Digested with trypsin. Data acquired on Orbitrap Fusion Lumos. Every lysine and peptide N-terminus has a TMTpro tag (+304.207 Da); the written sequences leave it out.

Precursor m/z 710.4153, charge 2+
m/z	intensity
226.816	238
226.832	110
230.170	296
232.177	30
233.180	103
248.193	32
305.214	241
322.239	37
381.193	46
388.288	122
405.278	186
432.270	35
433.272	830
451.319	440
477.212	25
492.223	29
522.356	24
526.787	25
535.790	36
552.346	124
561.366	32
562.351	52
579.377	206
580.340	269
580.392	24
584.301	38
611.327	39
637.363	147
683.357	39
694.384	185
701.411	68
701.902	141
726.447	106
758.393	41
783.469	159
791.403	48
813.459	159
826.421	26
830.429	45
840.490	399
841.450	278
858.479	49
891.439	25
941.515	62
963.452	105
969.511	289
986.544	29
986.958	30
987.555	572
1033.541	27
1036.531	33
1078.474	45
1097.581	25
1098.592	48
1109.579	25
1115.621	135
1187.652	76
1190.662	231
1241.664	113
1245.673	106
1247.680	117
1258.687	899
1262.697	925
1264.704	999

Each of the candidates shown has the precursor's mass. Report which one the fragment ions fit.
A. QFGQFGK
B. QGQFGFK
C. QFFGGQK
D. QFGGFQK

D; QFGGFQK. Matching b and y ions: 8 for A, 4 for B, 8 for C and 12 for D.

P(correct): 99%
Fragment ions: {"cleaved tag": 305.21, "a1": 405.28, "b1": 433.27, "y1": 451.32, "a2": 552.35, "y2-H2O": 561.37, "y2-NH3": 562.35, "y2": 579.38, "b2": 580.34, "b3": 637.36, "b4": 694.38, "p-H2O^2+": 701.41, "p-NH3^2+": 701.90, "y3": 726.45, "y4": 783.47, "a5": 813.46, "y5": 840.49, "b5": 841.45, "a6": 941.52, "b6": 969.51, "y6": 987.56}